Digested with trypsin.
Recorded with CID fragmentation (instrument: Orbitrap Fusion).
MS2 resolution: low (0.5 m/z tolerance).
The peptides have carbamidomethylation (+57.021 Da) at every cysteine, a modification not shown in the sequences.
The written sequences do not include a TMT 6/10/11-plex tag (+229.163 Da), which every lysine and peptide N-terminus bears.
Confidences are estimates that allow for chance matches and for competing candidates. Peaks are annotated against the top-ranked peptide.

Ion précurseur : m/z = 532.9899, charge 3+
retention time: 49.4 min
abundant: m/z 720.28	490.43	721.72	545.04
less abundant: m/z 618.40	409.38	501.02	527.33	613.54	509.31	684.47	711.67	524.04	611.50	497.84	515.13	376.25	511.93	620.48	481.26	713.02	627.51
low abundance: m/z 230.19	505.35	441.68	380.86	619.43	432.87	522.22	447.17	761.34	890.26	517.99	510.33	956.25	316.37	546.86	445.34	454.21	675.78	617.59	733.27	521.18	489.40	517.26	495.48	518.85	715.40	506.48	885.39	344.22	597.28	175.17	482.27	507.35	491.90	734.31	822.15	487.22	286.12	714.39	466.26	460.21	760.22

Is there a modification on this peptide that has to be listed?
None.

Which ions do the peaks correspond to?
376.25: y1
505.35: y2
618.40: y3
627.51: y6 2+
344.22: b1
490.43: b4 2+
546.86: b5 2+
611.50: b6 2+
481.26: b4-H2O 2+
527.33: parent-H2O 3+
506.48: y2 isotope
619.43: y3 isotope

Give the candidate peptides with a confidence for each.
1. NYKDLEK: very strong

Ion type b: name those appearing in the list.
b1, b4, b5 and b6.